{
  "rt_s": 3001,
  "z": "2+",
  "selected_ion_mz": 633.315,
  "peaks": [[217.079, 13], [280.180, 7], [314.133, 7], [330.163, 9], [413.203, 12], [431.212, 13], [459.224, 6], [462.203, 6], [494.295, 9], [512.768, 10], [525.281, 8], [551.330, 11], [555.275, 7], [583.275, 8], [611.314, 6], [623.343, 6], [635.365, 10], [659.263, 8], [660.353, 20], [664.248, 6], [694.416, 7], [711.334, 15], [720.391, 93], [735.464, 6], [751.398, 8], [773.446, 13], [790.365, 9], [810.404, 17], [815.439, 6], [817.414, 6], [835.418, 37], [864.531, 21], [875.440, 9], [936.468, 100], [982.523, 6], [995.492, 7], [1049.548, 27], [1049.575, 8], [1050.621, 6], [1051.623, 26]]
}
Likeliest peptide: SEITDPESFLK
ID confidence: 0.99
Mods: none
Chemical formula: C56H88N12O21
Share of listed intensity explained: 56%
Cleavages seen: 6 of 10
Protein: E3 ubiquitin-protein ligase UBR4 (UBR4, Q5T4S7)
Protein positions: 5166-5176
Organism: Homo sapiens
Observed mass: 1264.615 Da
Annotated peaks: 217.08 b_2 | 314.13 internal TDP | 330.16 b_3 | 413.20 b_4-H2O | 431.21 b_4 | 494.30 y_4 | 525.28 y_9++ | 623.34 y_5 | 720.39 y_6 | 817.41 y_7-H2O | 835.42 y_7 | 936.47 y_8 | 1049.55 y_9

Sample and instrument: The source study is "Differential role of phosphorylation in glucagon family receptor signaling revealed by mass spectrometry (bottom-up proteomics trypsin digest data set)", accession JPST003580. Taxon: Homo sapiens. Peptides were generated by digestion with trypsin.